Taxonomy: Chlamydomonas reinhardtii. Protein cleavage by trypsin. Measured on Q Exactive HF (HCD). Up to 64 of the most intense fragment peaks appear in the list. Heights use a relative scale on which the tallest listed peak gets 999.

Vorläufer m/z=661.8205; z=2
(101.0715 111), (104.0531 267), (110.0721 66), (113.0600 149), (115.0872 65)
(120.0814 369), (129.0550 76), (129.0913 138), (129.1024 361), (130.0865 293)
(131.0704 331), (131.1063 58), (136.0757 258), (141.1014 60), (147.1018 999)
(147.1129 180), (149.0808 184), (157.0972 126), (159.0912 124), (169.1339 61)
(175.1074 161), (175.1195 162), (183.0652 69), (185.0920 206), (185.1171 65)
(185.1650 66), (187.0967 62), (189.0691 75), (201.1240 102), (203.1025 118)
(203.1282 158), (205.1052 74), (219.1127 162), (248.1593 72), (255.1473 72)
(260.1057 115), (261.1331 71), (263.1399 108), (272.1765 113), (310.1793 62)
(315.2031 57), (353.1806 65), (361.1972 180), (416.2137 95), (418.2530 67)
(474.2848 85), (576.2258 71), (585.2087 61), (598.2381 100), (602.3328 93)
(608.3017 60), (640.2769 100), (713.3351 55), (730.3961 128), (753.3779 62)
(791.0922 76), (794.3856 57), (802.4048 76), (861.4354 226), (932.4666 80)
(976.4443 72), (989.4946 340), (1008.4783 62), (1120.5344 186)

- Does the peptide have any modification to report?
  No, there is none to report.

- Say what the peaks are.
  101.0715 is Imm-Q, 104.0531 is Imm-M, 159.0912 is Imm-W, 175.1074 is a2, 175.1195 is y1, 185.0920 is b2-18, 203.1025 is b2, 260.1057 is int. MGA, 361.1972 is y2, 474.2848 is y3, 602.3328 is y4, 730.3961 is y5, 861.4354 is y6, 932.4666 is y7, 989.4946 is y8, 1120.5344 is y9

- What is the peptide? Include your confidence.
  TTMGAMQQLWR (prob. 99%)